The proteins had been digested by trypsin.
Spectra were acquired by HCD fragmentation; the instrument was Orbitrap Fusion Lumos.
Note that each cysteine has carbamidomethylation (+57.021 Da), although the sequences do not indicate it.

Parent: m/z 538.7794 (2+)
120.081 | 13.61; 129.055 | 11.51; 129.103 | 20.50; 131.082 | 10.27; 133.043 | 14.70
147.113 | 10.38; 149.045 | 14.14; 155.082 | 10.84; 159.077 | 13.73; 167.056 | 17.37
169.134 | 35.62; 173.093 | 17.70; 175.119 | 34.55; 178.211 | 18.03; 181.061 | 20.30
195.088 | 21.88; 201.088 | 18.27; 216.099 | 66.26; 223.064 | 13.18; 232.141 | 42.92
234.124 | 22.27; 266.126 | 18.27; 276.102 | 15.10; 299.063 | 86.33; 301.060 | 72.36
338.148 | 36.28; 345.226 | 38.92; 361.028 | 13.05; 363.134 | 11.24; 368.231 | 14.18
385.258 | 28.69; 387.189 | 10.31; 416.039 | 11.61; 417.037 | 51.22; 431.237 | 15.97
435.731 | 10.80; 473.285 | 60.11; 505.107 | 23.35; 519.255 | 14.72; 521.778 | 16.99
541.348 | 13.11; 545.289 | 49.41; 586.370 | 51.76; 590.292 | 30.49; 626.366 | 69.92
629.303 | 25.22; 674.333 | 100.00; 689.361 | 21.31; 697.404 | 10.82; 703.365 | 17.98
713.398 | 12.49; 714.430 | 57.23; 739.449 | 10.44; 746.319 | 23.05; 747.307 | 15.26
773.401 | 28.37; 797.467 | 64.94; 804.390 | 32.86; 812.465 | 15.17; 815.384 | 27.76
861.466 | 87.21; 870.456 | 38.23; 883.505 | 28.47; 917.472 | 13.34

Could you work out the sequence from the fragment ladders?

Precursor neutral mass is 1075.544 Da (m/z 538.7794, charge state 2+).

The y-ion series, read from the C-terminus, with a start of 19.018 (water plus a proton):
y1 175.119: +156.101 = R
y2 232.141: +57.022 = G
y3 345.226: +113.085 = L/I
y4 473.285: +128.059 = Q
y5 586.370: +113.085 = L/I
y6 714.430: +128.060 = Q
y7 861.466: +147.036 = M(+15.99)
Remaining mass between the last y ion and MH+: 215.09 = tentatively N + T, or Q + S, order unknown

In the b series, reading runs from the N-terminus and begins at a proton (1.007):
b2 216.099: +215.092 = tentatively N + T, or Q + S, order unknown
b3 363.134: +147.035 = M(+15.99)

From these steps alone: [gap 215.092]M[Oxidation]QLQLGR. L is written for L/I.

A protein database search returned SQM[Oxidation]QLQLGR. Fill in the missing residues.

The gap of 215.092 is SQ, calculated 215.091.
Peptide mass: 1075.544 Da (calculated).

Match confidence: 99%
Fragment ions:
175.119 → y1+
216.099 → b2+
232.141 → y2+
345.226 → y3+
363.134 → b3+
431.237 → y7++
473.285 → y4+
586.370 → y5+
697.404 → y6-NH3+
714.430 → y6+
797.467 → y7-CH4SO+
861.466 → y7+